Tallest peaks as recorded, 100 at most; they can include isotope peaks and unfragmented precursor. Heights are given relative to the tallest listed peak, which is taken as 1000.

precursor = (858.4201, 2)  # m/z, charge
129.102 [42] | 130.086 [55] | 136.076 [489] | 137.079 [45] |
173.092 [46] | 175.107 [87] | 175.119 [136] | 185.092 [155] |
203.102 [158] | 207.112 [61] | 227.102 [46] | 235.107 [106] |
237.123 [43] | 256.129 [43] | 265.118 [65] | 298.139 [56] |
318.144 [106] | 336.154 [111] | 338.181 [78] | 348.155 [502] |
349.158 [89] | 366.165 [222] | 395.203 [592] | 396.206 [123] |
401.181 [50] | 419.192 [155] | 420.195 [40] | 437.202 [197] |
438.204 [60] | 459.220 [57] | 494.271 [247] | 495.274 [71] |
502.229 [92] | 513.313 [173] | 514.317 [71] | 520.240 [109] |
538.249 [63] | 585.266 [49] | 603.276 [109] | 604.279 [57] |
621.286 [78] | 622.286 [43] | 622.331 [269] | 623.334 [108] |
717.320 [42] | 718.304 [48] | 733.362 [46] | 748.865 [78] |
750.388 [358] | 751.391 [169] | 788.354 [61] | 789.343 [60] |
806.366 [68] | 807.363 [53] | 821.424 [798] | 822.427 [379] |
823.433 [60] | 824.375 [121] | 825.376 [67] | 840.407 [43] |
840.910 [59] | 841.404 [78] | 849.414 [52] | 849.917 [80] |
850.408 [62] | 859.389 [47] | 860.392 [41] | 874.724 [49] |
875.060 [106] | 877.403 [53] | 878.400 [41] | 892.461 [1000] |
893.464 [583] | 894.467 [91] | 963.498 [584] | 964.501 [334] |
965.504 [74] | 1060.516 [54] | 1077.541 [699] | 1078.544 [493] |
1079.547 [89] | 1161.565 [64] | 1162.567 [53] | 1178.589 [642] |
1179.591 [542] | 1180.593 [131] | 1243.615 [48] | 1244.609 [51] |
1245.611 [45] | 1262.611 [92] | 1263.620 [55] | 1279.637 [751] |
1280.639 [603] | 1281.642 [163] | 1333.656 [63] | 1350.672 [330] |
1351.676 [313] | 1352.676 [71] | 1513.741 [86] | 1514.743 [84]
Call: TTYATTNAAAQQVGYR (0.99)
PTMs: none
Mass error: -1.1 ppm
Intensity explained: 90%
Bond coverage: 14 of 15
Measured neutral mass: 1714.826 Da
Residues the ladder does not order: none
Peak identities: 892.461 is y8 | 821.424 is y7 | 1279.637 is y12 | 1077.541 is y10 | 1178.589 is y11 | 1280.639 is y12+i | 395.203 is y3 | 963.498 is y9 | 893.464 is y8+i | 1179.591 is y11+i | 348.155 is b3-H2O | 1078.544 is y10+i | 136.076 is Imm-Y | 822.427 is y7+i | 750.388 is y6 | 964.501 is y9+i | 1350.672 is y13 | 1351.676 is y13+i | 622.331 is y5 | 494.271 is y4 | 366.165 is b3 | 437.202 is b4 | 751.391 is y6+i | 1281.642 is y12+2i | 203.102 is b2 | 419.192 is b4-H2O | 185.092 is b2-H2O | 175.119 is y1 | 1180.593 is y11+2i | 396.206 is y3+i | 824.375 is b8 | 336.154 is int TYA | 520.240 is b5-H2O | 623.334 is y5+i | 318.144 is int TYA-H2O | 235.107 is int YA | 1262.611 is y12-NH3 | 894.467 is y8+2i | 1079.547 is y10+2i | 349.158 is b3-H2O+i | 175.107 is a2 | 1513.741 is y14 | 1514.743 is y14+i | 849.917 is prec-H2O²⁺+i | 338.181 is y2 | 748.865 is y14-NH3²⁺ | 621.286 is b6-H2O | 965.504 is y9+2i | 495.274 is y4+i | 1352.676 is y13+2i | 806.366 is b8-H2O | 825.376 is b8+i | 265.118 is int TY | 1161.565 is y11-NH3 | 538.249 is b5 | 1333.656 is y13-NH3 | 207.112 is int YA-CO | 438.204 is b4+i | 823.433 is y7+2i | 1263.620 is y12-NH3+i | 1060.516 is y10-NH3 | 1162.567 is y11-NH3+i | 807.363 is b8-H2O+i | 877.403 is b9-H2O | 849.414 is prec-H2O²⁺ | 173.092 is int AT | 733.362 is y6-NH3 | 137.079 is Imm-Y+i | 622.286 is b6-H2O+i | 237.123 is int TY-CO | 878.400 is b9-H2O+i | 420.195 is b4-H2O+i

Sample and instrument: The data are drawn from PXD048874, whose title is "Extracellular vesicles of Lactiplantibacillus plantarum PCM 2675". Sample details: organism: Lactiplantibacillus plantarum; strain: PCM 2675; material: extracellular vesicles; medium: MRS agar. Proteins were proteolysed with trypsin. The peptides were measured on Q Exactive HF.